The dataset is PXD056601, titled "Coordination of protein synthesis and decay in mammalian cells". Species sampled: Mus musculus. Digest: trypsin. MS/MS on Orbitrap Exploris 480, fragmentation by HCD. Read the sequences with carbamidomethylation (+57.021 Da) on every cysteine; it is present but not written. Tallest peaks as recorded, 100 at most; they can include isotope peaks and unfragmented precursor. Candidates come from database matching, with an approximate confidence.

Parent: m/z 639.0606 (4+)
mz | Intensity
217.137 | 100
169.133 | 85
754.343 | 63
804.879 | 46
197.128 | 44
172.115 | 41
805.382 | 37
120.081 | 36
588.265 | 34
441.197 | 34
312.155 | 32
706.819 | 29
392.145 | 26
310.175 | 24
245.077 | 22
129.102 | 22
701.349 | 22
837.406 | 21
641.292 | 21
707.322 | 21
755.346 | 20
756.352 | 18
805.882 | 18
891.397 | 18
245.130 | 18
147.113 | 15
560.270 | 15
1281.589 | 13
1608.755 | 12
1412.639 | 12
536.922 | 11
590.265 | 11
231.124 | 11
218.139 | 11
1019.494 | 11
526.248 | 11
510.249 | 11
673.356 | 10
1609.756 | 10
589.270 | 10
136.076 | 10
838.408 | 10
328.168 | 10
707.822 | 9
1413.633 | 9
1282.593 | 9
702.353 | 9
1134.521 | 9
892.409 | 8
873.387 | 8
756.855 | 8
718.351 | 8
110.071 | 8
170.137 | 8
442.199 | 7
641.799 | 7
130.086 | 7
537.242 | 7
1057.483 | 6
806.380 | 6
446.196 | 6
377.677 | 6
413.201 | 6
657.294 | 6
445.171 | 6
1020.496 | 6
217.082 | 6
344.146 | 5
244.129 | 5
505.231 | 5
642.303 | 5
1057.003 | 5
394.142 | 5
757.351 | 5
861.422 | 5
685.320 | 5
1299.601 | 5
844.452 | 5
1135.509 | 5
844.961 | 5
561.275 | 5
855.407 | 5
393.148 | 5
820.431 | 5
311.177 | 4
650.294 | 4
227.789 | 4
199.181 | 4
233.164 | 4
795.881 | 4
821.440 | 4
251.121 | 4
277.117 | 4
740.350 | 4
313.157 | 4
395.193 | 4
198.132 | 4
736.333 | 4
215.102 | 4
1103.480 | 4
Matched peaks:
mz,ion
110.071,imm. H
120.081,imm. F
129.102,y1-H2O
130.086,y1-NH3
136.076,imm. Y
147.113,y1
169.133,internal PV-CO
170.137,internal PV-CO iso1
197.128,internal PV
198.132,internal PV iso1
215.102,internal VD
217.082,internal SE
217.137,a2
218.139,a2 iso1
244.129,internal DK
245.077,internal DE
245.130,b2
277.117,internal EF
310.175,y2
311.177,y2 iso1
312.155,internal PVD
313.157,internal PVD iso1
328.168,internal PVM
344.146,internal VDE
377.677,y6²⁺
392.145,internal DEF
393.148,internal DEF iso1
394.142,internal MFD
441.197,internal PVDE
442.199,internal PVDE iso1
445.171,internal PMSE
446.196,y7²⁺
505.231,internal DEFL
510.249,y8²⁺
526.248,y4
536.922,y13³⁺
588.265,internal PVDEF
589.270,internal PVDEF iso1
590.265,internal PVMFD
641.292,y10²⁺
641.799,y10²⁺ iso1
642.303,y10²⁺ iso2
657.294,y5
685.320,b6
701.349,internal PVDEFL
702.353,internal PVDEFL iso1
706.819,y11²⁺
707.322,y11²⁺ iso1
707.822,y11²⁺ iso2
736.333,y6-H2O
754.343,y6
755.346,y6 iso1
756.352,y6 iso2
757.351,y6 iso3
795.881,y13-H2O²⁺
804.879,y13²⁺
805.382,y13²⁺ iso1
805.882,y13²⁺ iso2
806.380,y13²⁺ iso3
861.422,y14²⁺
873.387,y7-H2O
891.397,y7
892.409,y7 iso1
1019.494,y8
1020.496,y8 iso1
1057.003,y17²⁺
1134.521,y9
1281.589,y10
1282.593,y10 iso1
1412.639,y11
1413.633,y11 iso1
1608.755,y13
1609.756,y13 iso1
Peptide candidates: {"MLPVDEFLPVMFDKHPMSEYK": "confident"}
Mods: none
Calculated mass: 2552.2154 Da
Bonds covered: 15 of 20
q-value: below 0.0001
Taxon: Mus musculus
Observed mass: 2552.213 Da
Residues the ladder does not order: M1-L2, P3-V4, D5-E6, P9-V10, S18-E19